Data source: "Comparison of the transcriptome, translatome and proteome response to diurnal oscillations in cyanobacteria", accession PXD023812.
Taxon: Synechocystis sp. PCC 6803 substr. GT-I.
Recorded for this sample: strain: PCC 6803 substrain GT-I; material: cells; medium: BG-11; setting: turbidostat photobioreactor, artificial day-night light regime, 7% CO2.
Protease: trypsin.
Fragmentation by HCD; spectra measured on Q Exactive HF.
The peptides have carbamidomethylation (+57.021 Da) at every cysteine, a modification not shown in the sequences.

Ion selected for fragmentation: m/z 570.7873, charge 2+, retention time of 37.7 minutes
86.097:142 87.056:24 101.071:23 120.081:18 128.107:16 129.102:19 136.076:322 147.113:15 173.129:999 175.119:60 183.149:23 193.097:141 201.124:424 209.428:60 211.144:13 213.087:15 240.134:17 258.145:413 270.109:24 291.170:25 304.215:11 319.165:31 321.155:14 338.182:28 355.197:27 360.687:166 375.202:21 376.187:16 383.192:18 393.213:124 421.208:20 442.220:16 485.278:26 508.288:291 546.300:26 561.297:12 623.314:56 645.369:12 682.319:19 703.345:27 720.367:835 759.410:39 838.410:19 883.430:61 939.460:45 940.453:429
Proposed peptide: SLGYPDGIYR
Est. probability: 0.99
Calculated monoisotopic mass: 1139.5611 Da; Error: -0.9 ppm; Bonds covered: 7 of 9; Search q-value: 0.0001; Organism: Synechocystis sp.; Residues the ladder does not order: S1-L2, G7-I8
What each peak is:
86.097 142 imm. L/I
87.056 24 ?
101.071 23 ?
120.081 18 ?
128.107 16 ?
129.102 19 ?
136.076 322 imm. Y
147.113 15 ?
173.129 999 a2
175.119 60 y1
183.149 23 ?
193.097 141 ?
201.124 424 b2
209.428 60 ?
211.144 13 ?
213.087 15 int(PD)
240.134 17 b3-H2O
258.145 413 b3
270.109 24 int(PDG)
291.170 25 ?
304.215 11 ?
319.165 31 ?
321.155 14 y2-NH3
338.182 28 y2
355.197 27 ?
360.687 166 y6^2
375.202 21 ?
376.187 16 ?
383.192 18 int(PDGI)
393.213 124 a4
421.208 20 b4
442.220 16 y7^2
485.278 26 ?
508.288 291 y4
546.300 26 ?
561.297 12 ?
623.314 56 y5
645.369 12 ?
682.319 19 ?
703.345 27 y6-NH3
720.367 835 y6
759.410 39 ?
838.410 19 ?
883.430 61 y7
939.460 45 ?
940.453 429 y8